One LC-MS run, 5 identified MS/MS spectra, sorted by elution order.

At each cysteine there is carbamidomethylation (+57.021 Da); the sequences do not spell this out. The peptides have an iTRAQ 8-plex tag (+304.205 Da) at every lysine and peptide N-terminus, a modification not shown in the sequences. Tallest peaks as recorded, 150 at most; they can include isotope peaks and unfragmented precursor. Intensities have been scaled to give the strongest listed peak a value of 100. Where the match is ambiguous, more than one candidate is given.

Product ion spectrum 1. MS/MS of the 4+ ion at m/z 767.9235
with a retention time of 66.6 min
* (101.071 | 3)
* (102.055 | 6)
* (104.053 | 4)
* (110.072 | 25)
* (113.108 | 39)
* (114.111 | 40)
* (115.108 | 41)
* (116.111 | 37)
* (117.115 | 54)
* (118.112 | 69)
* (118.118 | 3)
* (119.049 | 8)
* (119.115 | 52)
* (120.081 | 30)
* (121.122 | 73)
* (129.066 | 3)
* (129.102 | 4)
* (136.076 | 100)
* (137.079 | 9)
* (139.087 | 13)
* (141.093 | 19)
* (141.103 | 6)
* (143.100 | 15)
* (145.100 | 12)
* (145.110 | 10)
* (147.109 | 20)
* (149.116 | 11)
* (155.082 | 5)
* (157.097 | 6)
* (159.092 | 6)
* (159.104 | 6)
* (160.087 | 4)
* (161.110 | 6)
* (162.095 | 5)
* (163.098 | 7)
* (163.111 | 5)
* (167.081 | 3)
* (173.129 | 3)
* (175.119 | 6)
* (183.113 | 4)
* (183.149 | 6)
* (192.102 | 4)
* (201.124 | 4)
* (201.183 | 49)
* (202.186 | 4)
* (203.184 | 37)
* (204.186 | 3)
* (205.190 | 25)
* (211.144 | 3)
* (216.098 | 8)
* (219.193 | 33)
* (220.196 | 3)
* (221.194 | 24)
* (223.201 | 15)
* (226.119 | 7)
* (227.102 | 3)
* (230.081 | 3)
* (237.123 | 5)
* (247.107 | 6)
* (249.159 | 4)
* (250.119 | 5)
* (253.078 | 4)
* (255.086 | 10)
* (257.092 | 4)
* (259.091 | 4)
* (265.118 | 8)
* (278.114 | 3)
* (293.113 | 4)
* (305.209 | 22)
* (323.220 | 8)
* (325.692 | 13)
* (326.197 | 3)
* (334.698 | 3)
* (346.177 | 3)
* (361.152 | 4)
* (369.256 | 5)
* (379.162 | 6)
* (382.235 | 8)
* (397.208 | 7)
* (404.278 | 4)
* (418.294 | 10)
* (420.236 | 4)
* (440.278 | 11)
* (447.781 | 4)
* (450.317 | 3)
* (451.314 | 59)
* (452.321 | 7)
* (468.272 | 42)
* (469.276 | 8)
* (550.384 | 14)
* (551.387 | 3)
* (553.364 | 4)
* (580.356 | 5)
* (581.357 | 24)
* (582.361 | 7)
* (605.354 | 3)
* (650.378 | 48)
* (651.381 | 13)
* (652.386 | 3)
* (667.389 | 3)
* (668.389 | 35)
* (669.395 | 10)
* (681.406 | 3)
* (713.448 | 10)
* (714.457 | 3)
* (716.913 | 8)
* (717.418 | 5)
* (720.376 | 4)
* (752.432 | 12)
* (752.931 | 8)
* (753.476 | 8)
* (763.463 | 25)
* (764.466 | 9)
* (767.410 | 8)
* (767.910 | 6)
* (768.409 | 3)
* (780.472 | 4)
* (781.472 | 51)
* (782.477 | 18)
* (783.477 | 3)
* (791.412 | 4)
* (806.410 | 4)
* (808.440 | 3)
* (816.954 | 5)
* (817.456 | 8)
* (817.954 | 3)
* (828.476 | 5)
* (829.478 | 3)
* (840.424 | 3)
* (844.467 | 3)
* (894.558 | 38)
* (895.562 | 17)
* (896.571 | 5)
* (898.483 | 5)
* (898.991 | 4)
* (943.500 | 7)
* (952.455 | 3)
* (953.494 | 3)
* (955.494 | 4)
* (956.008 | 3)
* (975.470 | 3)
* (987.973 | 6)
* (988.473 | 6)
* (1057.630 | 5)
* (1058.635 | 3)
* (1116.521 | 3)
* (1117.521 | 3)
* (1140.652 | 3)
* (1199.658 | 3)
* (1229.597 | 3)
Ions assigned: y1 at 451.314, y2 at 550.384, y3 at 713.448, y4 at 828.476, y5 at 943.500, y7++ at 716.913, y8++ at 752.432, y9++ at 816.954, y10++ at 898.483, b1 at 468.272, b2 at 581.357, b3 at 668.389, b4 at 781.472, b5 at 894.558, y9-NH3++ at 808.440, b3-H2O at 650.378, b4-H2O at 763.463, b7-H2O at 1140.652, a1 at 440.278, a2 at 553.364, a4 at 753.476, internal AG-CO at 101.071, internal AG at 129.066, internal IS-CO at 173.129, internal IS-H2O at 183.113, internal IS at 201.124, internal TN at 216.098, internal YT-CO at 237.123, internal YT-H2O at 247.107, internal NY-CO at 250.119, internal YT at 265.118, internal NY at 278.114, internal YE at 293.113, internal YTN-H2O at 361.152, internal YTN at 379.162, internal GKD at 605.354, internal GKDD at 720.376, immonium E at 102.055, immonium Y at 136.076, tag ion at 305.209, reporter ion at 113.108, reporter ion at 114.111, reporter ion at 115.108, reporter ion at 116.111, reporter ion at 117.115, reporter ion at 118.112, reporter ion at 118.118, reporter ion at 119.115, reporter ion at 121.122, immonium Y isotope at 137.079, y1 isotope at 452.321, b1 isotope at 469.276, y2 isotope at 551.387, b2 isotope at 582.361, b3-H2O isotope at 651.381, b3-H2O 2nd isotope at 652.386, b3 isotope at 669.395, y3 isotope at 714.457, y7++ isotope at 717.418, y8++ isotope at 752.931, b4-H2O isotope at 764.466, b4 isotope at 782.477, b4 2nd isotope at 783.477, y9++ isotope at 817.456, y9++ 2nd isotope at 817.954, y4 isotope at 829.478, b5 isotope at 895.562, b5 2nd isotope at 896.571, y10++ isotope at 898.991
Top hit: YISLIYTNYEAGKDDYVK selected as M+1 (almost certain, 98%)
Calculated mass: 3066.6682 Da | Matched intensity: 64% | Protein match: Glutathione S-transferase P (GSTP1, P09211) | Protein's organism: Homo sapiens | Stretches of unproven order: Y6-N8, G12-K13

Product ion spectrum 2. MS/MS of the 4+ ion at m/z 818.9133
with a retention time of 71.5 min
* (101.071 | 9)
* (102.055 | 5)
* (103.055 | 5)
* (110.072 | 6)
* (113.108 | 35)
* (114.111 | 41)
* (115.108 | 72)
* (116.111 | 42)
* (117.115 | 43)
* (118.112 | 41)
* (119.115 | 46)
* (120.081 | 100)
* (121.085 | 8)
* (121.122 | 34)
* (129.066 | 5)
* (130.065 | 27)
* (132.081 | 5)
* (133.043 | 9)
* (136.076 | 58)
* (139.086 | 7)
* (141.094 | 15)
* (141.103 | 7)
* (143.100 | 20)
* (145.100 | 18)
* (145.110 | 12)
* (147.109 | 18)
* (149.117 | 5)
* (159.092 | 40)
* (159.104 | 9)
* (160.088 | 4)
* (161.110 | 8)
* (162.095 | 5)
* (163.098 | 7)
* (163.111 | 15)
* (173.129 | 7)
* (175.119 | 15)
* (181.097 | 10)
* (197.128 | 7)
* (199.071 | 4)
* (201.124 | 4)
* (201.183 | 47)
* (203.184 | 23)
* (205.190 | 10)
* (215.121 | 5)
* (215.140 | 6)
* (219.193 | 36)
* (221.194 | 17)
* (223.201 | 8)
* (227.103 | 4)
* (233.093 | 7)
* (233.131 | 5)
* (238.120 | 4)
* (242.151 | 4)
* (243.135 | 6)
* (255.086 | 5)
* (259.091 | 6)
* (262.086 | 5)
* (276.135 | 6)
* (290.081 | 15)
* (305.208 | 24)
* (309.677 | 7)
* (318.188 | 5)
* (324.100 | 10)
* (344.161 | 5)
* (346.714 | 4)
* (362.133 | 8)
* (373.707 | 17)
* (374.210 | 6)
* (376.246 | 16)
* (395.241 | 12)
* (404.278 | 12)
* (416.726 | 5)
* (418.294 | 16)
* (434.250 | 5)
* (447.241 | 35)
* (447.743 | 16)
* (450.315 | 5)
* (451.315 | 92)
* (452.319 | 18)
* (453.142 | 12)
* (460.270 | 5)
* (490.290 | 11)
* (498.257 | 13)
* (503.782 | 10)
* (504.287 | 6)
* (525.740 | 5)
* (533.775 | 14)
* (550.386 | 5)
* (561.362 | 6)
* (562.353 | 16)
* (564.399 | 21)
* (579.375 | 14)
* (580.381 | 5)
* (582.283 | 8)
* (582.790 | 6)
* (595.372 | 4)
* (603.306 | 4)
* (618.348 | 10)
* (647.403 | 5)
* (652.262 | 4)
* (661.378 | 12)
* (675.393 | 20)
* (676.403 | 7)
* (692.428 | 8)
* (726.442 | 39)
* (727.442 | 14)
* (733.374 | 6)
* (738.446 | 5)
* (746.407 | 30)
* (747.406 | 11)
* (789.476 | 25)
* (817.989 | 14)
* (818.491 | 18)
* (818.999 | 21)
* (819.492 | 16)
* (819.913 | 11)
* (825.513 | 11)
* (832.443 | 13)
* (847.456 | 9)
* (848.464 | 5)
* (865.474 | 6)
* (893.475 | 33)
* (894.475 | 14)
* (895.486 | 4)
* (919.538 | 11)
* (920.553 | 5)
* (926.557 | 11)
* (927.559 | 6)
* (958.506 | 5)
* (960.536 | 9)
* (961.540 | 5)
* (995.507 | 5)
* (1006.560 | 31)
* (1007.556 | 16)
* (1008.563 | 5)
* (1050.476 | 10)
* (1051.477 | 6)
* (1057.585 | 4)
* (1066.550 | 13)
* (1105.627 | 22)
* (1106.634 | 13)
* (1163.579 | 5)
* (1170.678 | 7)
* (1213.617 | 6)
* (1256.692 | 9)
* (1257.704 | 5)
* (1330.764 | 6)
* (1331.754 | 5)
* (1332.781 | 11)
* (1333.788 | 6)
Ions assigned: y1 at 451.315, y2 at 579.375, y3 at 726.442, y4 at 825.513, y5 at 926.557, b1 at 376.246, b2 at 490.290, b3 at 618.348, b4 at 746.407, b5 at 893.475, b6 at 1006.560, b7 at 1105.627, y2-H2O at 561.362, y2-NH3 at 562.353, internal YCE at 453.142, immonium Q at 101.071, immonium E at 102.055, immonium C(cam) at 133.043, immonium Y at 136.076, immonium W at 159.092, reporter ion at 113.108, reporter ion at 114.111, reporter ion at 115.108, reporter ion at 116.111, reporter ion at 117.115, reporter ion at 118.112, reporter ion at 119.115, reporter ion at 121.122, y1 isotope at 452.319, y2 isotope at 580.381, y3 isotope at 727.442, b4 isotope at 747.406, b5 isotope at 894.475, y5 isotope at 927.559, b6 isotope at 1007.556, b6 2nd isotope at 1008.563, b7 isotope at 1106.634
Top hit: ANQQFLVYCEIDGSGN(+0.98)GWTVFQK selected as M+2 (highly likely, 85%)
Calculated mass: 3269.6277 Da | Matched intensity: 43% | Protein match: Fibrinogen gamma chain (FGG, P02679) | Protein's organism: Homo sapiens | Stretches of unproven order: Y8-W18

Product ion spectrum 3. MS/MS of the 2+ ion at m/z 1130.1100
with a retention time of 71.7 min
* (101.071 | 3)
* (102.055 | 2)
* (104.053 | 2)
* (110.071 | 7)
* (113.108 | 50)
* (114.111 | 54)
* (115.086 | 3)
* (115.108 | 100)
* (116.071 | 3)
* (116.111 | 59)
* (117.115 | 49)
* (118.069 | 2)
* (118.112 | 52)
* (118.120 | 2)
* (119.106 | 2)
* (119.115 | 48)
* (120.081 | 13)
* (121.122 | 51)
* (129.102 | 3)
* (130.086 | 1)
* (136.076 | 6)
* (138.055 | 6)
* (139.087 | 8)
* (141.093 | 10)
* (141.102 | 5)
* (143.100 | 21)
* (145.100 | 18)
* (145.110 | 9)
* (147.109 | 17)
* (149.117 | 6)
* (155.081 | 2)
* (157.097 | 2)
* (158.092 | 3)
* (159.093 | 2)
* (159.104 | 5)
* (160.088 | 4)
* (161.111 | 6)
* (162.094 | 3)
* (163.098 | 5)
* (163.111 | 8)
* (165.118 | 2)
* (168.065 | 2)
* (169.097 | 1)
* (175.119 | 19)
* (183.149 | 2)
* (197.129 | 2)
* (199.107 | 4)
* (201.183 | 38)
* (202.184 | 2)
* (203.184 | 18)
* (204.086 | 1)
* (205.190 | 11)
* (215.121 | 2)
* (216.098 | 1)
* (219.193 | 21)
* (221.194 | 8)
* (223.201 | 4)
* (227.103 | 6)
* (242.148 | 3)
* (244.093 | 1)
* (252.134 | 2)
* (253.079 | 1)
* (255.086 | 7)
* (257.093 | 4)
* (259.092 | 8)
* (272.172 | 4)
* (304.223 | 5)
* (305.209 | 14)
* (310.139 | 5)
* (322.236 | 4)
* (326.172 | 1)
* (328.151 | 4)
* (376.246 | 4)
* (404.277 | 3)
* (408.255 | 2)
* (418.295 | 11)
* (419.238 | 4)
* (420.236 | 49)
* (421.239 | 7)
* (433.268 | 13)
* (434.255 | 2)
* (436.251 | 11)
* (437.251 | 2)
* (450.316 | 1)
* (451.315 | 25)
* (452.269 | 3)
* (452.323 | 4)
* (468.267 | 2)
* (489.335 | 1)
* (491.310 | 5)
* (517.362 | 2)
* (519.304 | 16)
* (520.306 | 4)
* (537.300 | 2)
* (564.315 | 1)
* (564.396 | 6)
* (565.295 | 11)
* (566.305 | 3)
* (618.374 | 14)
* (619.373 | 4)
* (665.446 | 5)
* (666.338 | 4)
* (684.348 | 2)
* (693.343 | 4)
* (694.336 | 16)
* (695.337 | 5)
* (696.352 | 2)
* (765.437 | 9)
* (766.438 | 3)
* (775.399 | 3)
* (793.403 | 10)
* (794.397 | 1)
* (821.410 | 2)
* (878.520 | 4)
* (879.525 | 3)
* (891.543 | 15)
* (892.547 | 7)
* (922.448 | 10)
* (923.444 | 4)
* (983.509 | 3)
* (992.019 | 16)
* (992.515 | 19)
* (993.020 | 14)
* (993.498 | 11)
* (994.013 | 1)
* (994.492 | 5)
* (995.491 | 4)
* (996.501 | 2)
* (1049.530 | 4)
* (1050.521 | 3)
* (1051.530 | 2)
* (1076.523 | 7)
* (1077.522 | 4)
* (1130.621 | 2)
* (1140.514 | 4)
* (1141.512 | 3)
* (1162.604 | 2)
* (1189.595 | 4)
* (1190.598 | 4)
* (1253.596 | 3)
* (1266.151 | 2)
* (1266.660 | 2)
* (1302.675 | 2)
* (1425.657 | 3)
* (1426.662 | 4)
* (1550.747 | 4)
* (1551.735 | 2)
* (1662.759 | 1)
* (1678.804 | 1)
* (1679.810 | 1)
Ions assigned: y1 at 451.315, y2 at 564.396, y3 at 665.446, y5 at 891.543, b1 at 436.251, b2 at 565.295, b3 at 694.336, b4 at 793.403, b5 at 922.448, b6 at 993.498, b7 at 1140.514, b8 at 1253.596, b4-H2O at 775.399, b7-CH4SO at 1076.523, b8-CH4SO at 1189.595, a1 at 408.255, a2 at 537.300, a3 at 666.338, internal PET-H2O at 310.139, internal PET at 328.151, immonium E at 102.055, immonium M at 104.053, tag ion at 305.209, reporter ion at 113.108, reporter ion at 114.111, reporter ion at 115.108, reporter ion at 116.111, reporter ion at 117.115, reporter ion at 118.112, reporter ion at 118.120, reporter ion at 119.106, reporter ion at 119.115, reporter ion at 121.122, b1 isotope at 437.251, b3 isotope at 695.337, y5 isotope at 892.547, b5 isotope at 923.444, b7-CH4SO isotope at 1077.522, b7 isotope at 1141.512, b8-CH4SO isotope at 1190.598
Top hit: MEEVEAM(+15.99)LLPETLK selected as M+2 (almost certain, 99%)
Calculated mass: 2256.2207 Da | Matched intensity: 51% | Protein match: Alpha-1-antichymotrypsin (SERPINA3, P01011) | Protein's organism: Homo sapiens | Stretches of unproven order: P10-E11

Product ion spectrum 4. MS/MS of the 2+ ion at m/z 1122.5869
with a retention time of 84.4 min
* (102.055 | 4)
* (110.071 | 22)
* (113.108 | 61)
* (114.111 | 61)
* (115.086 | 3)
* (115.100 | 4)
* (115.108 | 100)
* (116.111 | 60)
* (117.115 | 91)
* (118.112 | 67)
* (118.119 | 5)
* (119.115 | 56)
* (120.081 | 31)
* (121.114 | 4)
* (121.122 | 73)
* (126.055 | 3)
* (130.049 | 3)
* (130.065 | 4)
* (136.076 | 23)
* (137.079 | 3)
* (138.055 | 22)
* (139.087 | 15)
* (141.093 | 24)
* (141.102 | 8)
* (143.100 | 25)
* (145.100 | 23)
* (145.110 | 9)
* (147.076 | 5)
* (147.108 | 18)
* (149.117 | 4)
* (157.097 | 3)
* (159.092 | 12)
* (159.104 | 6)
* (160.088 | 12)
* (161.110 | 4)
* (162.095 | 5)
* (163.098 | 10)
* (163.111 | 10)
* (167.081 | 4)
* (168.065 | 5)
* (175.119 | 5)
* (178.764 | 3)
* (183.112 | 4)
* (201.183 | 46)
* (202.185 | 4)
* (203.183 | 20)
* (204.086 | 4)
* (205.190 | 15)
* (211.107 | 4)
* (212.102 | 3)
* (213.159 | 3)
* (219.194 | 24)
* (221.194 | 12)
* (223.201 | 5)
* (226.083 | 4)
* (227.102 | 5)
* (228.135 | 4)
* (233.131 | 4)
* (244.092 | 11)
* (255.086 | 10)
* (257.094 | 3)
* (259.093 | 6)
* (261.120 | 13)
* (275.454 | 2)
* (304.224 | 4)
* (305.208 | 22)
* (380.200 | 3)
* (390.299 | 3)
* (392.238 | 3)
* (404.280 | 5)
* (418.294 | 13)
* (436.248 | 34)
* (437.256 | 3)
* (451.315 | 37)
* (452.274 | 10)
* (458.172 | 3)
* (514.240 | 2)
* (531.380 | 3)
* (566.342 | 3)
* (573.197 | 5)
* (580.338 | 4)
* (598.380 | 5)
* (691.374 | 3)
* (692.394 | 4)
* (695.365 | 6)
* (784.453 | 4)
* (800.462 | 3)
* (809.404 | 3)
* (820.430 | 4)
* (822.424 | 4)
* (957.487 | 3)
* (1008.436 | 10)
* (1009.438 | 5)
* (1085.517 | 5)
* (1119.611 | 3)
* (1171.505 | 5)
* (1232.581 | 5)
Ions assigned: y1 at 451.315, y2 at 598.380, y3 at 784.453, b1 at 452.274, b2 at 580.338, b3 at 695.365, b4 at 809.404, b6 at 1085.517, b7 at 1232.581, immonium E at 102.055, immonium W at 159.092, tag ion at 305.208, reporter ion at 113.108, reporter ion at 114.111, reporter ion at 115.108, reporter ion at 116.111, reporter ion at 117.115, reporter ion at 118.112, reporter ion at 118.119, reporter ion at 119.115, reporter ion at 121.114, reporter ion at 121.122
Top hit: FQDNFEFVQWFK selected as M+1 (highly likely, 85%)
Calculated mass: 2242.1672 Da | Matched intensity: 51% | Protein match: Microtubule-associated protein RP/EB family member 1 (MAPRE1, Q15691) | Protein's organism: Homo sapiens | Stretches of unproven order: F5-E6, V8-Q9

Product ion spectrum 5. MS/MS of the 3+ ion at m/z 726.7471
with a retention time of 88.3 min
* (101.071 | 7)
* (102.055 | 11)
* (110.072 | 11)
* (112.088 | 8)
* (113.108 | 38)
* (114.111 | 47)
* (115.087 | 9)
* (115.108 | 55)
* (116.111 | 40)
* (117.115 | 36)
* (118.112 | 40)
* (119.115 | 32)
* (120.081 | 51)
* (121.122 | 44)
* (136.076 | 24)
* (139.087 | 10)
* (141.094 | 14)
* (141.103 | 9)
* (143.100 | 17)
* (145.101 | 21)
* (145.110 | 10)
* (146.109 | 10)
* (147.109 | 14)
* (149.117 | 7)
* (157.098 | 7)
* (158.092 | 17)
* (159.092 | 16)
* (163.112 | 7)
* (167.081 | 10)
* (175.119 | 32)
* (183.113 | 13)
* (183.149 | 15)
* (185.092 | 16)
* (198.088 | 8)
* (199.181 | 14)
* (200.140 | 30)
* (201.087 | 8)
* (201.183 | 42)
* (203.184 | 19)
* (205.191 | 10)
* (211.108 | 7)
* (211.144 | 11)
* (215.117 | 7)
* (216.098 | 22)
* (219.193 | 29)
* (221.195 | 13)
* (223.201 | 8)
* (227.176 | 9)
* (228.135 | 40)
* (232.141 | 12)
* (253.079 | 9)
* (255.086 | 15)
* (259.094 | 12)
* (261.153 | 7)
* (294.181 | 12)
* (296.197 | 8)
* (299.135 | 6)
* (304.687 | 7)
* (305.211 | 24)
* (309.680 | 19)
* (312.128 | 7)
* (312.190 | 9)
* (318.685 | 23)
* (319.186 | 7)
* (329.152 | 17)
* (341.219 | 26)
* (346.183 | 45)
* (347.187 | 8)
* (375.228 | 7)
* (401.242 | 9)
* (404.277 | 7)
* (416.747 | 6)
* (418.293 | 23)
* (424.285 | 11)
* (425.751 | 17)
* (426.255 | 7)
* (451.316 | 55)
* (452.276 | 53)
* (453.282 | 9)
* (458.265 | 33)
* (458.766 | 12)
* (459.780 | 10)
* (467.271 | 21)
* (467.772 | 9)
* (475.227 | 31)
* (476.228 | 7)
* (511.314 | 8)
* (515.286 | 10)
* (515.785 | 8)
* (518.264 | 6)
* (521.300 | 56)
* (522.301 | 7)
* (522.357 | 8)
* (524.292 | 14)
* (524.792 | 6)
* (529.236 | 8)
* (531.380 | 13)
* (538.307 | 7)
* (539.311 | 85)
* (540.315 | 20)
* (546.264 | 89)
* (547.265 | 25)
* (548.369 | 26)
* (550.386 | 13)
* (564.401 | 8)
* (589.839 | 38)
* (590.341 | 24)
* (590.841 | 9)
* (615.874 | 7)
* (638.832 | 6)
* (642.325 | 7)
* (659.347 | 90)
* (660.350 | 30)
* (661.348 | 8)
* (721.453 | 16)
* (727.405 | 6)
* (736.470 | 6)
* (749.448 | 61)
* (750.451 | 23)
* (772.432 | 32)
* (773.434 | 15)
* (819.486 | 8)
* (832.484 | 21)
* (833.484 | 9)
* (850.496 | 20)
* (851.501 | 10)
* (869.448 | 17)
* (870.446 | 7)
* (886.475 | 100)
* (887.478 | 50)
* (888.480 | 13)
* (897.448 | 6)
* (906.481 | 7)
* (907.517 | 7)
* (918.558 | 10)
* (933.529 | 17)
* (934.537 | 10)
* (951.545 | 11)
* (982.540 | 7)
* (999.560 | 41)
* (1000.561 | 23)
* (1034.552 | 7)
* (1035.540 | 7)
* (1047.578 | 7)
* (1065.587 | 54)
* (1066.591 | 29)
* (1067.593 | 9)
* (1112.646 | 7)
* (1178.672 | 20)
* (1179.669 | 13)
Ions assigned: y1 at 175.119, y2 at 232.141, y3 at 346.183, y4 at 475.227, y5 at 546.264, y6 at 659.347, y7 at 772.432, y8 at 886.475, y9 at 999.560, y10 at 1112.646, b2 at 539.311, b4 at 749.448, b5 at 850.496, b6 at 951.545, b7 at 1065.587, b8 at 1178.672, y1-NH3 at 158.092, y2-NH3 at 215.117, y5-NH3 at 529.236, y6-NH3 at 642.325, y8-NH3 at 869.448, y9-NH3 at 982.540, b2-H2O at 521.300, b5-H2O at 832.484, b6-H2O at 933.529, b7-H2O at 1047.578, a1 at 424.285, a2 at 511.314, a4 at 721.453, internal SP-CO at 157.098, internal SP-H2O at 167.081, internal PL-CO at 183.149, internal SP at 185.092, internal TN-H2O at 198.088, internal LI-CO at 199.181, internal NL-CO at 200.140, internal AE at 201.087, internal PL at 211.144, internal TN at 216.098, internal LI at 227.176, internal NL at 228.135, internal PLT-H2O at 294.181, internal PLT at 312.190, internal NLI at 341.219, immonium E at 102.055, immonium R-NH3 at 112.088, tag ion at 305.211, reporter ion at 113.108, reporter ion at 114.111, reporter ion at 115.108, reporter ion at 116.111, reporter ion at 117.115, reporter ion at 118.112, reporter ion at 119.115, reporter ion at 121.122, y3 isotope at 347.187, y4 isotope at 476.228, b2-H2O isotope at 522.301, b2 isotope at 540.315, y5 isotope at 547.265, y6 isotope at 660.350, y6 2nd isotope at 661.348, b4 isotope at 750.451, y7 isotope at 773.434, b5-H2O isotope at 833.484, b5 isotope at 851.501, y8-NH3 isotope at 870.446, y8 isotope at 887.478, y8 2nd isotope at 888.480, b6-H2O isotope at 934.537, y9 isotope at 1000.561, b7 isotope at 1066.591, b7 2nd isotope at 1067.593, b8 isotope at 1179.669
Top hit: FSPLTTNLINLLAENGR selected as M+1 (almost certain, 99%)
Calculated mass: 2176.2159 Da | Matched intensity: 64% | Protein match: ATP synthase peripheral stalk subunit OSCP, mitochondrial (ATP5PO, P48047) | Protein's organism: Homo sapiens | Stretches of unproven order: F1-S2, P3-L4

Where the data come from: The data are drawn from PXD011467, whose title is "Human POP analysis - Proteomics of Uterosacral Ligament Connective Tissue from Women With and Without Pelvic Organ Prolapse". Source organism: Homo sapiens. Recorded for this sample: material: uterosacral ligament connective tissue. The peptides come from proteins digested with trypsin. Data were collected on Q Exactive.